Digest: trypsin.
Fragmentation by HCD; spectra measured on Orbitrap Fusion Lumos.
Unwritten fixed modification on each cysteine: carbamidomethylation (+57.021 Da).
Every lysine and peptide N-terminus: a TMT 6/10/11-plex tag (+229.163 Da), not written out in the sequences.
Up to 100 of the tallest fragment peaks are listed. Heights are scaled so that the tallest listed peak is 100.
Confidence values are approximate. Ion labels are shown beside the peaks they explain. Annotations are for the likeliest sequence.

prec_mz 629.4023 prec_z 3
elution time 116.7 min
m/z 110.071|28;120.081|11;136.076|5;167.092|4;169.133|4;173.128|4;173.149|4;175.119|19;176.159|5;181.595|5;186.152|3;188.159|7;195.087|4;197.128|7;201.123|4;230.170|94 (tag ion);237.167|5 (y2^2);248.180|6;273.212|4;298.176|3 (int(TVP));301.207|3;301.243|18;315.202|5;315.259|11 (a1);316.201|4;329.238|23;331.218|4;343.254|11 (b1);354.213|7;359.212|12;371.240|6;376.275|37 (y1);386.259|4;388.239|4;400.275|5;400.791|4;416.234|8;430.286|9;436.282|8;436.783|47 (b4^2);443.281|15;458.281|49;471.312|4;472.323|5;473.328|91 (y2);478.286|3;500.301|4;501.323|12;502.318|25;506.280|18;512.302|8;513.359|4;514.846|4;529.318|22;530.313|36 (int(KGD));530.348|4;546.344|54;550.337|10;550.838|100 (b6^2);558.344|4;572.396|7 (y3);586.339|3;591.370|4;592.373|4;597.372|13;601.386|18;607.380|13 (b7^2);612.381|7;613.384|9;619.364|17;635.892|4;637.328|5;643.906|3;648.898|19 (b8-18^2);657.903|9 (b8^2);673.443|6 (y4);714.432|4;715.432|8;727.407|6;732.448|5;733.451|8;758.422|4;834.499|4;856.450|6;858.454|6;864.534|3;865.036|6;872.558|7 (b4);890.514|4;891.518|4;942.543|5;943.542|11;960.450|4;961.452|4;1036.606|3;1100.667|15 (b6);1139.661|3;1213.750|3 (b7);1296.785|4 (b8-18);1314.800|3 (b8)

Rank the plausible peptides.
IKGDIDITVPK 0.99
Likely interfering peptide: EFLLTGHEDLQPVR [z=3] - 175.119 [y1]; 371.240 [y3]; 506.280 [b2]; 612.381 [y5]; 619.364 [b3]; 727.407 [y6]; 732.448 [b4]; 856.450 [y7]; 890.514 [b6]